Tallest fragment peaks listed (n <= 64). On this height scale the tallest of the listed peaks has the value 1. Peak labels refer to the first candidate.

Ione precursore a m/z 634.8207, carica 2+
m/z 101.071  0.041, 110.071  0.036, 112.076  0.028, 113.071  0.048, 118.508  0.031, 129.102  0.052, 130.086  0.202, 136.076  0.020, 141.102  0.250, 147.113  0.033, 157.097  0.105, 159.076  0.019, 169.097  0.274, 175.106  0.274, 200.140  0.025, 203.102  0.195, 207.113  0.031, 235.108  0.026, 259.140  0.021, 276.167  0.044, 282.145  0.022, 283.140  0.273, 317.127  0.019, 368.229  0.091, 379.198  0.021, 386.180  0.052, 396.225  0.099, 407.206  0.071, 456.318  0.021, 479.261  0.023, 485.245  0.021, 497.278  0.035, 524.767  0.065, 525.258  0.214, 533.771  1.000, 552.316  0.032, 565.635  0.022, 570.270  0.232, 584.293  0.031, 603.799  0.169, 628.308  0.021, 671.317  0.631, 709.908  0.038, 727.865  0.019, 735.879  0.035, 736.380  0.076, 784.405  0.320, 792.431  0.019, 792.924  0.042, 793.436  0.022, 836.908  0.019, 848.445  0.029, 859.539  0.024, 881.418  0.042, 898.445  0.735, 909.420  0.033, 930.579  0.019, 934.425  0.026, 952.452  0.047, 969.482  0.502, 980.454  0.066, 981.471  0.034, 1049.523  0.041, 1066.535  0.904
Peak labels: y2+ at 276.17; y3+ at 407.21; y4+ at 570.27; y5+ at 671.32; y6+ at 784.41; y7+ at 898.45; y8+ at 969.48; y9+ at 1066.54; y9++ at 533.77; y10++ at 584.29; b2+ at 203.10; y2-NH3+ at 259.14; y7-NH3+ at 881.42; y8-NH3+ at 952.45; y9-H2O++ at 524.77; y9-NH3++ at 525.26; b3-H2O+ at 282.15; a2+ at 175.11; int. PA-CO at 141.10; int. PA at 169.10; int. PAN at 283.14; int. PANL at 396.23; Y immonium at 136.08
Candidates, best first:
1. TTPANLTYMTR (confidence 0.99)
Precursor mass error: +3.0 ppm
Intensity explained: 78%
Bond coverage: 9 of 10
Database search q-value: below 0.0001
From protein: Uncharacterized protein (Amuc_0174, B2ULX4)
Taxon: Akkermansia muciniphila
Precursor neutral mass: 1267.627 Da
Stretches of unproven order: T10-R11
Likely also present: TFHVGGTATTAFKQPIVK [z=3] - y1+ at 147.11; b3+ at 386.18; y4+ at 456.32; y7+ at 859.54; y8+ at 930.58

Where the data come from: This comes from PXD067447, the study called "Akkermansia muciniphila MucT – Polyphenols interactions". This one is from Akkermansia muciniphila ATCC BAA-835. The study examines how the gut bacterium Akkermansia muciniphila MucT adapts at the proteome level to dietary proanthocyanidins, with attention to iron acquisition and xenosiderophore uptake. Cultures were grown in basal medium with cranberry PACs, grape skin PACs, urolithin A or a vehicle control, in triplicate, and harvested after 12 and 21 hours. Sample details: strain: MucT (ATCC BAA-835); material: cells; medium: basal medium; treatment: vehicle control; time: 12 h. Digest: trypsin. How were the spectra acquired? On Orbitrap Exploris 480, using HCD.